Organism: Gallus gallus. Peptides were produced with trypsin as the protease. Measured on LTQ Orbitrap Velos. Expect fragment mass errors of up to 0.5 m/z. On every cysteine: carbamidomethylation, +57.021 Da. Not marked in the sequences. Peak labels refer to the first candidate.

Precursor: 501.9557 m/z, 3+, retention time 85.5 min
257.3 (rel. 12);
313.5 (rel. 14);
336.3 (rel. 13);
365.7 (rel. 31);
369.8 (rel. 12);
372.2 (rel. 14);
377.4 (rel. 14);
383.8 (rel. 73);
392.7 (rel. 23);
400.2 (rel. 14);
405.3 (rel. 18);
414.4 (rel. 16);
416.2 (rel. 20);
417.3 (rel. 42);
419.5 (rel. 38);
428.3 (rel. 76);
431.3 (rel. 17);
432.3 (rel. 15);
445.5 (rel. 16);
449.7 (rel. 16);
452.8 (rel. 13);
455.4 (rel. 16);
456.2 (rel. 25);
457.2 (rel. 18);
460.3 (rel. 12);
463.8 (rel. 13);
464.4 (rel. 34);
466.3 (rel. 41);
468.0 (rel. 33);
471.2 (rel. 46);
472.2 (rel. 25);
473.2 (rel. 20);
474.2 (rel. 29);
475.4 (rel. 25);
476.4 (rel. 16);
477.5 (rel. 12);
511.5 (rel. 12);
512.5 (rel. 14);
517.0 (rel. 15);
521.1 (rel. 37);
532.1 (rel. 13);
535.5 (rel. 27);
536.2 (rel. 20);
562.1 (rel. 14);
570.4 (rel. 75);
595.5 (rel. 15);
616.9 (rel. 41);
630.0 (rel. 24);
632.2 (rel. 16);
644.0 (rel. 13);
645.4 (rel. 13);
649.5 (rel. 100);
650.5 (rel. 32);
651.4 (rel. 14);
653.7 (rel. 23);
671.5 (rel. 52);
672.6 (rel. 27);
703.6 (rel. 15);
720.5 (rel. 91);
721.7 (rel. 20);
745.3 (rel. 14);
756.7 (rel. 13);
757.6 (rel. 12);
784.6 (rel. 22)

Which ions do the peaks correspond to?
[(464.4, "y4"), (535.5, "y5 +A"), (649.5, "y6 +N"), (720.5, "y7 +A"), (417.3, "y8++ +I"), (468.0, "y9++ +T"), (471.2, "b4"), (671.5, "b6 +VT"), (336.3, "b6++"), (784.6, "b7 +I"), (428.3, "b8++ +A"), (521.1, "b10++ +NA"), (644.0, "b12++ +VF"), (570.4, "b5 or b11++"), (650.5, "y6 13C"), (672.6, "b6 13C"), (721.7, "y7 13C")]

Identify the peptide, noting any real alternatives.
NKDIVTIANAVFAK
Match confidence: secure, 99%

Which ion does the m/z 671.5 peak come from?
You are looking at b6 at m/z 671.5, which corresponds to the first 6 residues (NKDIVT), charge 1+.

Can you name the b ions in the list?
b4, b6, b7, b8, b10 and b12.